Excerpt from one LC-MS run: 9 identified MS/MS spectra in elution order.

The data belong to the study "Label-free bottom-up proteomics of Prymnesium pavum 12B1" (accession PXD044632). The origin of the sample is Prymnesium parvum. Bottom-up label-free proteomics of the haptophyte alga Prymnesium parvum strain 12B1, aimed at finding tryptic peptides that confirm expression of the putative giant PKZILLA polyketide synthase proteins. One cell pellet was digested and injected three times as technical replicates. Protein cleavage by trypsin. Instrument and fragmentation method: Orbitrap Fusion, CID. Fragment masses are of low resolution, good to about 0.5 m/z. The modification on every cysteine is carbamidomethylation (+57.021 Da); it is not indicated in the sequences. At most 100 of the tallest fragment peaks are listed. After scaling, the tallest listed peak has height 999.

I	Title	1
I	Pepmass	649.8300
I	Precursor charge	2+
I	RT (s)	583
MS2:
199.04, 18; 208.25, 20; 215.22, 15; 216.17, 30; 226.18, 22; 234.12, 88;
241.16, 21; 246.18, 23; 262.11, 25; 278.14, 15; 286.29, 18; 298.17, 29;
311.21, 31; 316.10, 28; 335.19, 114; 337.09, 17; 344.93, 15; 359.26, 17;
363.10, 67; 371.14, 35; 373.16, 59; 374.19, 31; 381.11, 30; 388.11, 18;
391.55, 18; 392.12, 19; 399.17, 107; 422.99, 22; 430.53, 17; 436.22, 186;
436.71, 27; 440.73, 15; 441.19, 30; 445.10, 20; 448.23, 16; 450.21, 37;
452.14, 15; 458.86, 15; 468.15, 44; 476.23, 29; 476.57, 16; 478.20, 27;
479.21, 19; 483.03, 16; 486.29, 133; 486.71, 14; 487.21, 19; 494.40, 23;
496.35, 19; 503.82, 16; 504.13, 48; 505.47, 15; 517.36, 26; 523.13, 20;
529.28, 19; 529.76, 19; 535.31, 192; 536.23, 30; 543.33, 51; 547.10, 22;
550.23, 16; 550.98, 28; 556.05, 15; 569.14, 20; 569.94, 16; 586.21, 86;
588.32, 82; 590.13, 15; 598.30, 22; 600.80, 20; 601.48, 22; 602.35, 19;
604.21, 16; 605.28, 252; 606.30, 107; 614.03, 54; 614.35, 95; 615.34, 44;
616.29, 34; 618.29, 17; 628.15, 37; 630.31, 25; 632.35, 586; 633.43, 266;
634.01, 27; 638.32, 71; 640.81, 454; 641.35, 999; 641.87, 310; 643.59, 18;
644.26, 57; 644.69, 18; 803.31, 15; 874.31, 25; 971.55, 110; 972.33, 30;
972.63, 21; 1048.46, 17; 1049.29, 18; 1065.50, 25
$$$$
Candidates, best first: {"QAKPAPVEDESK": "99%"}
Peaks accounted for: {"234.12": "y2", "363.10": "y3", "874.31": "y8", "971.55": "y9", "486.29": "y9^2+", "586.21": "y11^2+", "1065.50": "b10", "216.17": "y2-18", "311.21": "b3-17", "640.81": "prec-18^2+"}

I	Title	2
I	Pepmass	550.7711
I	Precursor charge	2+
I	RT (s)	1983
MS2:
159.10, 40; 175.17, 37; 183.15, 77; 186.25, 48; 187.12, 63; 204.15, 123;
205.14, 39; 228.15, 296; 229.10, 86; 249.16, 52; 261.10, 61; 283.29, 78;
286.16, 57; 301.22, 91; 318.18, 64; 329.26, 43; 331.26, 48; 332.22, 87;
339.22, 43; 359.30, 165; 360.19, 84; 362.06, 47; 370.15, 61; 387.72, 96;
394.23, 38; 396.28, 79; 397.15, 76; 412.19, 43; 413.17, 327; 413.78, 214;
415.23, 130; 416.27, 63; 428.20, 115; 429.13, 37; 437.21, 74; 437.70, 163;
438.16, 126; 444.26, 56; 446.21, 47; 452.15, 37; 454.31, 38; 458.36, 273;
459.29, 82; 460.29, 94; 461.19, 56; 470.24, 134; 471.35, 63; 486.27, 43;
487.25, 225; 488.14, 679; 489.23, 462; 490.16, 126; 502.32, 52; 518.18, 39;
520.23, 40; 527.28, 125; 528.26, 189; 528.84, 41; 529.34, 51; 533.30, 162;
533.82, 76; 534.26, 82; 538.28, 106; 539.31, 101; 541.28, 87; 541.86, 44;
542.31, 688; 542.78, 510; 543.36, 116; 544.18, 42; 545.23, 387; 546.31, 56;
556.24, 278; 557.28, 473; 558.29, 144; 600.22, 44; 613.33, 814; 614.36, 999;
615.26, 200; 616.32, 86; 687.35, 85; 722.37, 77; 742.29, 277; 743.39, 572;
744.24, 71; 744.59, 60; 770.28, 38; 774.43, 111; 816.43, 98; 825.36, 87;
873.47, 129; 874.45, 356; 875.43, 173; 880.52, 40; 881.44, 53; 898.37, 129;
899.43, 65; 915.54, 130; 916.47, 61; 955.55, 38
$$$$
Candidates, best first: {"GAVMEGPPGTGK": "99%"}
Peaks accounted for: {"204.15": "y2", "362.06": "y4", "556.24": "y6", "613.33": "y7", "742.29": "y8", "873.47": "y9", "228.15": "b3", "359.30": "b4", "488.14": "b5", "545.23": "b6", "187.12": "y2-17", "538.28": "y6-18", "470.24": "b5-18", "527.28": "b6-18", "331.26": "a4", "460.29": "a5", "546.31": "b6 isotope"}

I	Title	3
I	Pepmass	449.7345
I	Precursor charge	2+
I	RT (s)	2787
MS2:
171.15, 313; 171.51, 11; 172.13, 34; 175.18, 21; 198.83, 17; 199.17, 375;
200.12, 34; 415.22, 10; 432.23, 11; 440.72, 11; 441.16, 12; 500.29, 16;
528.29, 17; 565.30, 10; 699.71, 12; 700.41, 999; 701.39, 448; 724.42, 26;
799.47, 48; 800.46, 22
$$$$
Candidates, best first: {"VVGDFYAK": "90%"}
Peaks accounted for: {"700.41": "y6", "799.47": "y7", "199.17": "b2", "500.29": "b5-18", "171.15": "a2", "724.42": "a7", "701.39": "y6 isotope", "800.46": "y7 isotope"}

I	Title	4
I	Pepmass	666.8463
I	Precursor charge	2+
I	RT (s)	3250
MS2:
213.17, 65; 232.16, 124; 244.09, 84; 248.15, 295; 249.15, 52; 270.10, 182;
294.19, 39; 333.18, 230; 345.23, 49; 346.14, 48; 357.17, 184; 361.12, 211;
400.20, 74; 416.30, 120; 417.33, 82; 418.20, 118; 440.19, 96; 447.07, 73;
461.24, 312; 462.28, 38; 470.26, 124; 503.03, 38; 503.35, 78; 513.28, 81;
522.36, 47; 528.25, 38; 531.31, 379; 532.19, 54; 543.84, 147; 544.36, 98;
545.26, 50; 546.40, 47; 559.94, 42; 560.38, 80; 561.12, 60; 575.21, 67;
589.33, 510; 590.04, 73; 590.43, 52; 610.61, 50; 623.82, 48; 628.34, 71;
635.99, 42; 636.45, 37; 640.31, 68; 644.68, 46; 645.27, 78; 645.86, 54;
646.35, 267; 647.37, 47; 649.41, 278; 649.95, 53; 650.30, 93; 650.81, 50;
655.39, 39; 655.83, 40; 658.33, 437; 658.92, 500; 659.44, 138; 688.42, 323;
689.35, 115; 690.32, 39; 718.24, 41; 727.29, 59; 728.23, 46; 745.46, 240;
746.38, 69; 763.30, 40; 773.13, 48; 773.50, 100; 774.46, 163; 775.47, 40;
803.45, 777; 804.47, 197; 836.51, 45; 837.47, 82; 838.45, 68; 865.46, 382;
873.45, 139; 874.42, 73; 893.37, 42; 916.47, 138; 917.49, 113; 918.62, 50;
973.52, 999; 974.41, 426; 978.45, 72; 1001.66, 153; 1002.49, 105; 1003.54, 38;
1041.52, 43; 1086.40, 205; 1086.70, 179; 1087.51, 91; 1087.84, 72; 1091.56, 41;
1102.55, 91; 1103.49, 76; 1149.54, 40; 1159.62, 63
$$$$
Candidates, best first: {"LAM[Oxidation]DLQTQAGLR": "90%"}
Peaks accounted for: {"345.23": "y3", "416.30": "y4", "544.36": "y5", "773.50": "y7", "1001.66": "y9", "560.38": "b5", "688.42": "b6", "658.33": "prec-18^2+", "689.35": "b6 isotope", "1002.49": "y9 isotope"}

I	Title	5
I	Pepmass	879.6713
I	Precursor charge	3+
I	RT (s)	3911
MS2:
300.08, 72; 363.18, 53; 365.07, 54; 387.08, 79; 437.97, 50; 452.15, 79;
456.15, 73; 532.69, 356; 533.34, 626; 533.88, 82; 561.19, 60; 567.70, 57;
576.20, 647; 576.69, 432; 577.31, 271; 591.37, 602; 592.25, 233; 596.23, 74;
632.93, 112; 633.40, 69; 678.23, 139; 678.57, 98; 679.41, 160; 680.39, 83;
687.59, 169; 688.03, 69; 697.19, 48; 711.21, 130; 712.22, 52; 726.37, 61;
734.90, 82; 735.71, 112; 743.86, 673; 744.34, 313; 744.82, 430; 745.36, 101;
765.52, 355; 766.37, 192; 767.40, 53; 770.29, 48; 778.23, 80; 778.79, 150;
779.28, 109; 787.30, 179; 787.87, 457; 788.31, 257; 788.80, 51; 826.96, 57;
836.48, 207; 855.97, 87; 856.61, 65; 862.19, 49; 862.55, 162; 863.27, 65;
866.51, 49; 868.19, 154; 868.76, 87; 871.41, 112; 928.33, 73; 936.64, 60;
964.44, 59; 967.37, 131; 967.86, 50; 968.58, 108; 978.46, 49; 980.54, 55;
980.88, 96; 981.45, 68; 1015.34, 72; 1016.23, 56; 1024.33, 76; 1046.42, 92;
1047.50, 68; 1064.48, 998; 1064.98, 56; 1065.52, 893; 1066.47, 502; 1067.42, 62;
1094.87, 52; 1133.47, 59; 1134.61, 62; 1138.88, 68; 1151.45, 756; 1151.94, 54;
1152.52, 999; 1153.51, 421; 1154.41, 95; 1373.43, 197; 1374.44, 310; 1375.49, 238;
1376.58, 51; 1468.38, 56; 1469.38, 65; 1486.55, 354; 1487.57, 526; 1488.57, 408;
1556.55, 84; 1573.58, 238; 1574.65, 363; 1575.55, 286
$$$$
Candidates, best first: {"FGCSGSDGCSDDQISPSDSSPMSTR": "99%"}
Peaks accounted for: {"363.18": "y3", "591.37": "y5", "765.52": "y7", "967.37": "y9", "1064.48": "y10", "532.69": "y10^2+", "1151.45": "y11", "576.20": "y11^2+", "632.93": "y12^2+", "1064.98": "y20^2+", "365.07": "b3", "452.15": "b4", "596.23": "b6", "711.21": "b7", "928.33": "b9", "1015.34": "b10", "1373.43": "b13", "687.59": "b13^2+", "1486.55": "b14", "743.86": "b14^2+", "1573.58": "b15", "787.30": "b15^2+", "980.54": "b19^2+", "1046.42": "y10-18", "1133.47": "y11-18", "734.90": "b14-18^2+", "1556.55": "b15-17", "826.96": "b16-18^2+", "678.23": "y6 or b13-18^2+", "592.25": "y5 isotope", "712.22": "b7 isotope", "766.37": "y7 isotope", "1016.23": "b10 isotope"}

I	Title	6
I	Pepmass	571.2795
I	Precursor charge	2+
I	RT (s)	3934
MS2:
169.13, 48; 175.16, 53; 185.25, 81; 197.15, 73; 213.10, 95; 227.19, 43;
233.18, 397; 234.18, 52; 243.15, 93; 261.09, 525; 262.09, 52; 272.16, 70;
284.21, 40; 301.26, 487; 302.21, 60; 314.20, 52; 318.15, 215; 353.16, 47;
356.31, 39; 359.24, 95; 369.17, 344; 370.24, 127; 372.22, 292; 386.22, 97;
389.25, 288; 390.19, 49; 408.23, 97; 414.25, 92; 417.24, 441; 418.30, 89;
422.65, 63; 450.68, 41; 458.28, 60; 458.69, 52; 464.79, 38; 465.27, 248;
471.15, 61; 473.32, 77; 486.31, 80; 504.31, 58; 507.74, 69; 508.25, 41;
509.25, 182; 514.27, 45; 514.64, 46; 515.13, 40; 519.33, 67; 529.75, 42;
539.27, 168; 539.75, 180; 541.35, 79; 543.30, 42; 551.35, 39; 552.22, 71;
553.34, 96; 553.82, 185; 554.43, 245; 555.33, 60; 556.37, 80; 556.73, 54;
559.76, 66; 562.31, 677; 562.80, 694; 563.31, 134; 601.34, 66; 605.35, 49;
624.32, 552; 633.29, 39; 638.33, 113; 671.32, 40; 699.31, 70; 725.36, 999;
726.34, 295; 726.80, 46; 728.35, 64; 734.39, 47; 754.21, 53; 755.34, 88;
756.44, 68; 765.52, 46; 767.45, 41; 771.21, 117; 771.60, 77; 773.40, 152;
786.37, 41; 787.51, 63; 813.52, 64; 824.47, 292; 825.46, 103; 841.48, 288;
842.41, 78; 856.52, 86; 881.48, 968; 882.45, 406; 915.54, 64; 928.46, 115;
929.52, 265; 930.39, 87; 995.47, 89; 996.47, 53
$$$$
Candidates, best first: {"M[Oxidation]LGVSETFNK": "99%"}
Peaks accounted for: {"408.23": "y3", "509.25": "y4", "638.33": "y5", "725.36": "y6", "824.47": "y7", "881.48": "y8", "318.15": "b3", "417.24": "b4", "504.31": "b5", "633.29": "b6", "734.39": "b7", "995.47": "b9", "486.31": "b5-18", "233.18": "a2", "389.25": "a4", "605.35": "a6", "243.15": "b2-18 or y2-18", "261.09": "b2 or y2", "562.31": "prec-18^2+", "418.30": "b4 isotope", "726.34": "y6 isotope", "825.46": "y7 isotope", "882.45": "y8 isotope", "996.47": "b9 isotope"}

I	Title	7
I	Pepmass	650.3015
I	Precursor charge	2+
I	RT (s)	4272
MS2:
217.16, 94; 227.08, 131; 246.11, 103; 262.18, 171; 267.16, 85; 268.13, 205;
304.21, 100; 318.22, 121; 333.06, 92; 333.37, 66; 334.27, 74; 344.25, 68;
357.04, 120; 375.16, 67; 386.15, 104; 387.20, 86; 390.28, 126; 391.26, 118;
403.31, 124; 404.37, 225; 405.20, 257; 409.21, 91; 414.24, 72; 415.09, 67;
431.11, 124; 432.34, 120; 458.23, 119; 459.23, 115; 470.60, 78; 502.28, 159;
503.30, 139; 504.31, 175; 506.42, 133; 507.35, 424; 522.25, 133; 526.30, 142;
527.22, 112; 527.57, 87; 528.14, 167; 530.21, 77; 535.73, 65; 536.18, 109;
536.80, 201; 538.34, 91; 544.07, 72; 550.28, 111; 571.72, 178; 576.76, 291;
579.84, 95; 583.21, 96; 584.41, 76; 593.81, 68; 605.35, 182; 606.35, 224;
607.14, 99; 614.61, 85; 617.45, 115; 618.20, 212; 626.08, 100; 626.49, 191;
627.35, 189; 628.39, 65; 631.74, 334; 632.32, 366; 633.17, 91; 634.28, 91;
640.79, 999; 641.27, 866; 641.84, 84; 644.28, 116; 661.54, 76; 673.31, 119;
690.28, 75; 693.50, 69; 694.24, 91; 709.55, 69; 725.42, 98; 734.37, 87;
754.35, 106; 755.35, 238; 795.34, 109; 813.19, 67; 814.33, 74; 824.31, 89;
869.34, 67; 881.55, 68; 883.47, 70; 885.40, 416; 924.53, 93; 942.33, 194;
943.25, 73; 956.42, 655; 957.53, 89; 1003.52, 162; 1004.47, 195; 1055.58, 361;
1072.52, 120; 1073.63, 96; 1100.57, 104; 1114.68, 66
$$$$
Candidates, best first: {"FPVACDAFSASK": "98%"}
Peaks accounted for: {"725.42": "y7", "885.40": "y8", "956.42": "y9", "1055.58": "y10", "344.25": "b3", "690.28": "b6", "375.16": "y4-17", "522.25": "y5-17", "227.08": "b2-18", "217.16": "a2 or y2-17", "641.27": "prec-18^2+", "957.53": "y9 isotope"}

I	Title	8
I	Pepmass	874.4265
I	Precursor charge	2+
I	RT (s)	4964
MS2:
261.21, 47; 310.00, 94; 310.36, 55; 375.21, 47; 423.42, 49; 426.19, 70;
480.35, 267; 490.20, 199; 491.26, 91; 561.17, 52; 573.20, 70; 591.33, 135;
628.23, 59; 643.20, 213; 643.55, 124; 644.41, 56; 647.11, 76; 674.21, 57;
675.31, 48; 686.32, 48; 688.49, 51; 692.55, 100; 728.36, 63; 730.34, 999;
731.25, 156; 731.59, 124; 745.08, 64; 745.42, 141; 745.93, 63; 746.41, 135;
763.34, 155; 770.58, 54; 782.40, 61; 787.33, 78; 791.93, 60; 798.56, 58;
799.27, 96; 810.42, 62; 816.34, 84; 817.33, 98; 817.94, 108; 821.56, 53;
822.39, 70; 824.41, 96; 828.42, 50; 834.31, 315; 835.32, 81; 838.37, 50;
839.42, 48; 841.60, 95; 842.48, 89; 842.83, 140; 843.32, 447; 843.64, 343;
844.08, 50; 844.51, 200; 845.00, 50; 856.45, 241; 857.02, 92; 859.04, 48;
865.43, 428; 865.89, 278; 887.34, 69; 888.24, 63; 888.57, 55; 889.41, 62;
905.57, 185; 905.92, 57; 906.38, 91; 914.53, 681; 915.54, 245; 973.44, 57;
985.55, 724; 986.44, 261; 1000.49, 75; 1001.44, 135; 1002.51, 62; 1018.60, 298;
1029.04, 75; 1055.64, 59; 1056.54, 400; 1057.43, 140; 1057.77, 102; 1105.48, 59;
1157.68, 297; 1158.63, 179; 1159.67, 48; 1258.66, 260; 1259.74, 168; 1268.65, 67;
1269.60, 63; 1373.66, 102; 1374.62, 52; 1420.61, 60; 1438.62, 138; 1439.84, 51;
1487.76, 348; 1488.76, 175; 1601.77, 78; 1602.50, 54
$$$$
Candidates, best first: {"LM[Oxidation]NDTTAAALSYGIYK": "99%"}
Peaks accounted for: {"423.42": "y3", "480.35": "y4", "643.55": "y5", "730.34": "y6", "843.32": "y7", "914.53": "y8", "985.55": "y9", "1056.54": "y10", "1157.68": "y11", "1258.66": "y12", "1373.66": "y13", "1487.76": "y14", "817.94": "y15^2+", "261.21": "b2", "375.21": "b3", "490.20": "b4", "591.33": "b5", "763.34": "b7", "834.31": "b8", "1018.60": "b10", "1105.48": "b11", "1268.65": "b12", "1438.62": "b14", "1601.77": "b15", "573.20": "b5-18", "674.21": "b6-18", "745.42": "b7-18", "816.34": "b8-18", "817.33": "b8-17", "887.34": "b9-18", "1000.49": "b10-18", "1001.44": "b10-17", "1420.61": "b14-18", "865.43": "prec-18^2+", "644.41": "y5 isotope", "731.25": "y6 isotope", "835.32": "b8 isotope", "915.54": "y8 isotope", "986.44": "y9 isotope", "1002.51": "b10-17 isotope", "1057.43": "y10 isotope", "1158.63": "y11 isotope", "1259.74": "y12 isotope", "1269.60": "b12 isotope", "1374.62": "y13 isotope", "1488.76": "y14 isotope"}

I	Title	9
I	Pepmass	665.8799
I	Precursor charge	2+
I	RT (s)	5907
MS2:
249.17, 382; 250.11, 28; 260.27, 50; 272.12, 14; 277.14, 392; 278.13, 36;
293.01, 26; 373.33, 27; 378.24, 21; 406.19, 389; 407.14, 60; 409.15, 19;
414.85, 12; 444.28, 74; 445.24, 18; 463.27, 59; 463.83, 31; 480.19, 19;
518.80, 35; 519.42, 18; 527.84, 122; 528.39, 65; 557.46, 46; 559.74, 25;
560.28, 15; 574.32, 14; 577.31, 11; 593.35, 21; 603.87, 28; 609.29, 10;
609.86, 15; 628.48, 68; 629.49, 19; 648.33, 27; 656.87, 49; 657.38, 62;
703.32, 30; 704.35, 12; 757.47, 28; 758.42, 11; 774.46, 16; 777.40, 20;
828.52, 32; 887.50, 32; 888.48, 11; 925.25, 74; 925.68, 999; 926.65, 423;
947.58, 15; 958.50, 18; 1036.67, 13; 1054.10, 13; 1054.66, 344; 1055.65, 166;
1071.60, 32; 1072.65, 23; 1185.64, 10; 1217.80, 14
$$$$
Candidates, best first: {"LYEPAEAIAILK": "99%"}
Peaks accounted for: {"260.27": "y2", "373.33": "y3", "444.28": "y4", "557.46": "y5", "628.48": "y6", "757.47": "y7", "828.52": "y8", "925.68": "y9", "463.27": "y9^2+", "1054.66": "y10", "527.84": "y10^2+", "277.14": "b2", "406.19": "b3", "703.32": "b6", "887.50": "b8", "958.50": "b9", "1071.60": "b10", "518.80": "y10-18^2+", "249.17": "a2", "378.24": "a3", "656.87": "prec-18^2+", "407.14": "b3 isotope", "445.24": "y4 isotope", "629.49": "y6 isotope", "704.35": "b6 isotope", "758.42": "y7 isotope", "888.48": "b8 isotope", "926.65": "y9 isotope", "1055.65": "y10 isotope", "1072.65": "b10 isotope"}